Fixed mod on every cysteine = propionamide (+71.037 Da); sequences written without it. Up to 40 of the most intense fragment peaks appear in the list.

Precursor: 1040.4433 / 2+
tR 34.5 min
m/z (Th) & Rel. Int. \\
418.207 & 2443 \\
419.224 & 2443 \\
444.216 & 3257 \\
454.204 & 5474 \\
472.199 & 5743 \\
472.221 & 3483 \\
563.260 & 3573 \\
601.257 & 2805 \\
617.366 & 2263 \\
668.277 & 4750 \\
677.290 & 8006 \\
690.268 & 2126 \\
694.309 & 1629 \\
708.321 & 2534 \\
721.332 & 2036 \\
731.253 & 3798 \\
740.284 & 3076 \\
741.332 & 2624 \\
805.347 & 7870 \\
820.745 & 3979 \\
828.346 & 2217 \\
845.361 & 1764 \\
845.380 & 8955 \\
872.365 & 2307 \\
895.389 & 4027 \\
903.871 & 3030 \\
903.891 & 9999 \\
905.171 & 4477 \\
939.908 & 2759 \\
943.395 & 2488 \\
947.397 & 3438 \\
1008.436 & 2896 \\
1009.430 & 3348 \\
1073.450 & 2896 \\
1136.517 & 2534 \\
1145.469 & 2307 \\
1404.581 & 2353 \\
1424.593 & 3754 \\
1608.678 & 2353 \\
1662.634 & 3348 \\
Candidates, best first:
#1 DASPTPSTDAEYPAN(+0.98)GSGADR (0.90)
PTMs: deamidation on N15; Monoisotopic mass: 2078.8665 Da; Precursor error: +2.7 ppm; Share of listed intensity explained: 40%; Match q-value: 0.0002; From protein: Cytoplasmic protein NCK2 (NCK2, O43639); Residues whose order the peaks leave open: D1-A2, P4-T5, P6-S7, T8-D9, P13-A14, N15-S17, G18-R21
Peak identities: y4 at 418.207 | b5 at 472.199 | y7 at 677.290 | y9-NH3 at 828.346 | y9 at 845.380 | b9 at 872.365 | y18-NH3++ at 895.389 | y18++ at 903.891 | b10 at 943.395 | y19++ at 947.397 | y10 at 1008.436 | y14 at 1424.593 | y16 at 1608.678

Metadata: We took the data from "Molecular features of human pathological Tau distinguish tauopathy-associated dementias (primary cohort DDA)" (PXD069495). The sample comes from Homo sapiens. Recorded for this sample: material: cerebral cortex; clinical group: Alzheimer disease; extract: sarkosyl-insoluble fraction. Protease: trypsin. The mass spectrometer used for acquisition was timsTOF Pro.